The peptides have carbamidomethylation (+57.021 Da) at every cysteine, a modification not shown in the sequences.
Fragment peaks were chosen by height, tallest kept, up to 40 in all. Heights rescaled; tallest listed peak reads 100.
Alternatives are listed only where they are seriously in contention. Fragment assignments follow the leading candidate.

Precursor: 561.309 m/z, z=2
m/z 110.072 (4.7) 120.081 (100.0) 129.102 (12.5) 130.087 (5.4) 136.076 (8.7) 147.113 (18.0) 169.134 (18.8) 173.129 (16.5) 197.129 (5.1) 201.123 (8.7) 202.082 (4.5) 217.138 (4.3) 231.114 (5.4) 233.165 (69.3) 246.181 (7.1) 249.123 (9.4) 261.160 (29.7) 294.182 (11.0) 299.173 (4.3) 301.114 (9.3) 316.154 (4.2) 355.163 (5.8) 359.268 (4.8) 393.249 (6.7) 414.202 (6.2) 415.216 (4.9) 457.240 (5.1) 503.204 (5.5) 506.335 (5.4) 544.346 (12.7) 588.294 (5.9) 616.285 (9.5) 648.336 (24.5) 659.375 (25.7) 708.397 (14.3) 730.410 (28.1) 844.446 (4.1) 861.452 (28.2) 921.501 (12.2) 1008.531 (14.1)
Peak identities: 147.113 (y1 +K), 294.182 (y2 +F), 393.249 (y3 +V), 506.335 (y4 +I), 708.397 (y6 +SD), 921.501 (y9 +GGV), 1008.531 (y10 +S), 201.123 (b2 +LS), 616.285 (b7), 129.102 (y1-H2O), 130.087 (y1-NH3), 173.129 (a2), 202.082 (SGG internal), 415.216 (VSDI internal), 120.081 (Imm-F)
Sequence: LSGGVSDIVFK (0.90)
Mods: none
Molecular formula: C51H84N12O16
Monoisotopic mass: 1120.6128 Da
Bonds covered: 7 of 10
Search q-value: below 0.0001
From protein: Receptor-type tyrosine-protein phosphatase zeta (PTPRZ1, G1T4Z5)
Protein positions: 92-102
Observed mass: 1120.603 Da

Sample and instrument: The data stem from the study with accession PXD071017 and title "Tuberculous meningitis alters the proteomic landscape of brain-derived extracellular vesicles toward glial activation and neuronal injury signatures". Sampled organism(s): Oryctolagus cuniculus. Sample details: material: brain-derived extracellular vesicles. The peptides result from digestion with trypsin. The instrument was Orbitrap Exploris 240.